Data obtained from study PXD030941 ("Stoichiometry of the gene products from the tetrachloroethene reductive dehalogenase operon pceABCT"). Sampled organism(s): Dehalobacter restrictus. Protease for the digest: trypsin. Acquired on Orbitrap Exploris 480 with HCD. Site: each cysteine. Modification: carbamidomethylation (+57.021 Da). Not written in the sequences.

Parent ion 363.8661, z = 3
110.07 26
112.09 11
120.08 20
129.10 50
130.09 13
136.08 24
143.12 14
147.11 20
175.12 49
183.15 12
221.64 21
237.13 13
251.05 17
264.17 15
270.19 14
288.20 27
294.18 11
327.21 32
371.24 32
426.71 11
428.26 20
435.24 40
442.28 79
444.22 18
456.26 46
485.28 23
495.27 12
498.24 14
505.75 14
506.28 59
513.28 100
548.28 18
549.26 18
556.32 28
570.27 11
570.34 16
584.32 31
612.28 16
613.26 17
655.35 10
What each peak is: y1 175.12 | y2 288.20 | y3 435.24 | y4 506.28 | b2 270.19 | b3 327.21 | b4 456.26 | b5 513.28 | b6 584.32 | b7 655.35 | y3-CH4SO 371.24 | y4-CH4SO 442.28 | y6-CH4SO 570.34 | b5-H2O 495.27 | a4 428.26 | a5 485.28 | a6 556.32 | immonium R-NH3 112.09
Rank 1: RIGEGAAM(+15.99)IR
Assignment confidence: 99%
Molecular formula: C44H80N16O14S
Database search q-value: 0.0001
From protein: Pyridoxal 5'-phosphate synthase subunit PdxS (pdxS, A0A857DLT2)
Protein's organism: Dehalobacter restrictus
Neutral mass: 1088.576 Da
Residues the ladder does not order: R1-I2